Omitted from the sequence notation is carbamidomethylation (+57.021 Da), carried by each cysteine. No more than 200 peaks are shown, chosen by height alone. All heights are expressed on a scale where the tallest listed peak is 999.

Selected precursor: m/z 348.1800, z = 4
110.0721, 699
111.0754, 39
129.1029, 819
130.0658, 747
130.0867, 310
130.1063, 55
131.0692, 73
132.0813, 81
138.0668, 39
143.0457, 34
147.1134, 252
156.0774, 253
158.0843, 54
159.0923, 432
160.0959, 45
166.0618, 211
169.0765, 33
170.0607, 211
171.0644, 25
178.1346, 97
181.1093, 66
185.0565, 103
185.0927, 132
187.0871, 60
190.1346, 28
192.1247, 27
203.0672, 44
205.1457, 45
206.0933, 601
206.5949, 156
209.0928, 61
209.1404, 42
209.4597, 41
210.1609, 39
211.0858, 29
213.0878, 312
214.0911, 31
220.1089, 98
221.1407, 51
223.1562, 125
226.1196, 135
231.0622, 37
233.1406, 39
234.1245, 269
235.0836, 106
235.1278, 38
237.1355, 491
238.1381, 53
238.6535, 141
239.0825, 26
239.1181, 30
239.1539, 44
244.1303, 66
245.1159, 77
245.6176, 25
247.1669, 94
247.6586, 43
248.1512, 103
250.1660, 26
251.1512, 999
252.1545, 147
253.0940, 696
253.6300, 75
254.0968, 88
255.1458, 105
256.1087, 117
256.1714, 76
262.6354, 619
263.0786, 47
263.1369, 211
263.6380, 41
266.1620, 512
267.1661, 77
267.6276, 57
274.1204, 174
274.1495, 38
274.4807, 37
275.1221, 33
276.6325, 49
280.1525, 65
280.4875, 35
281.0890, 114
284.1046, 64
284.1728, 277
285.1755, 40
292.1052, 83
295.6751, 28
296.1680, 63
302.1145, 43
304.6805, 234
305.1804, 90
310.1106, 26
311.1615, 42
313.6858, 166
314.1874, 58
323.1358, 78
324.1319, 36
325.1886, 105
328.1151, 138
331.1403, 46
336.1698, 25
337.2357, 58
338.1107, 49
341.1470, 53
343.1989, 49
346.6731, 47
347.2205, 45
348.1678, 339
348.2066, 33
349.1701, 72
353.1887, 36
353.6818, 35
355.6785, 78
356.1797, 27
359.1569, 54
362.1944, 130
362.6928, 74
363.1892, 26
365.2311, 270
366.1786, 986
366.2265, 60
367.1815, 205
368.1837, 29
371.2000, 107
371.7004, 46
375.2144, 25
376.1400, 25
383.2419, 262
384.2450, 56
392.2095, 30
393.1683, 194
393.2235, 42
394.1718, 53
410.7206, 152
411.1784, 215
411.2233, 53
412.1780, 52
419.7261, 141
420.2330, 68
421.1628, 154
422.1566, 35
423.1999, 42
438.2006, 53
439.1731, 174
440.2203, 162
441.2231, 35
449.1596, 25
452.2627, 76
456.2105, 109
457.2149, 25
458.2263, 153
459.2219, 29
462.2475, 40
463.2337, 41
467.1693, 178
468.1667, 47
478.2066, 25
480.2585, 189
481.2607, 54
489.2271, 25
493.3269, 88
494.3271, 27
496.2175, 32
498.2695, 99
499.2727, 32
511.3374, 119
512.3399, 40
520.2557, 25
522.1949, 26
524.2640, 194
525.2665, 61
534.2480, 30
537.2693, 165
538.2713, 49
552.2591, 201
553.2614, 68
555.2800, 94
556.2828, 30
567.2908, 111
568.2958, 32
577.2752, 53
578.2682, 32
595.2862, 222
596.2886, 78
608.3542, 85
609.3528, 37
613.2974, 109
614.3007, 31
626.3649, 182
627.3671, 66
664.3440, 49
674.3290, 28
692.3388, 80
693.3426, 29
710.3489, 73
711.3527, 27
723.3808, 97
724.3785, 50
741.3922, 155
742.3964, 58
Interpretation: LHDWPDDKVHK
Match confidence: almost certain
Other candidates: none found
Mods: none | Formula: C63H92N18O18 | Calculated monoisotopic mass: 1388.6837 Da | Mass error: +5.2 ppm | From protein: Probable bifunctional dTTP/UTP pyrophosphatase/methyltransferase protein (ASMTL, O95671) | Position in protein: 527-537 | Protein's organism: Homo sapiens
Fragment ions: 251.1512 -> b2; 366.1786 -> b3; 129.1029 -> y1-H2O; 110.0721 -> H immonium; 266.1620 -> y2-H2O; 159.0923 -> W immonium; 130.0867 -> y1-NH3; 284.1728 -> y2; 365.2311 -> y3-H2O; 383.2419 -> y3; 147.1134 -> y1; 304.6805 -> y5-H2O²⁺; 367.1815 -> b3 13C; 552.2591 -> b4; 524.2640 -> a4; 480.2585 -> DKVH internal; 626.3649 -> y5; 439.1731 -> HDW internal; 313.6858 -> y5²⁺; 741.3922 -> y6; 458.2263 -> DDKV internal; 410.7206 -> y7-H2O²⁺; 252.1545 -> b2 13C; 419.7261 -> y7²⁺; 328.1151 -> PDD internal; 362.1944 -> y6-H2O²⁺; 223.1562 -> a2; 511.3374 -> y4; 456.2105 -> PDDK internal; 613.2974 -> b10-H2O²⁺; 371.2000 -> y6²⁺; 723.3808 -> y6-H2O; 555.2800 -> PDDKV internal; 305.1804 -> y5-H2O²⁺ 13C; 493.3269 -> y4-H2O; 608.3542 -> y5-H2O; 692.3388 -> PDDKVH internal; 267.1661 -> y2-H2O 13C; 256.1714 -> y4²⁺; 362.6928 -> y6-H2O²⁺ 13C; 553.2614 -> b4 13C; 627.3671 -> y5 13C; 280.1525 -> y7³⁺; 525.2665 -> a4 13C; 314.1874 -> y5²⁺ 13C; 742.3964 -> y6 13C; 267.6276 -> b4-H2O²⁺; 384.2450 -> y3 13C; 130.1063 -> y1-H2O 13C; 359.1569 -> DDK internal; 481.2607 -> DKVH internal 13C; 411.2233 -> y7-H2O²⁺ 13C; 724.3785 -> y6-H2O 13C; 343.1989 -> DKV internal; 276.6325 -> b4²⁺; 371.7004 -> y6²⁺ 13C; 160.0959 -> W immonium 13C; 247.6586 -> y4-NH3²⁺; 209.4597 -> y5³⁺; 512.3399 -> y4 13C; 285.1755 -> y2 13C; 233.1406 -> b2-H2O; 111.0754 -> H immonium 13C; 609.3528 -> y5-H2O 13C; 280.4875 -> y7³⁺ 13C; 534.2480 -> b4-H2O; 556.2828 -> PDDKV internal 13C; 368.1837 -> b3 13C2; 693.3426 -> PDDKVH internal 13C; 192.1247 -> y3²⁺; 494.3271 -> y4-H2O 13C; 457.2149 -> PDDK internal 13C

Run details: Organism of origin: Homo sapiens. Fragmentation was done with HCD.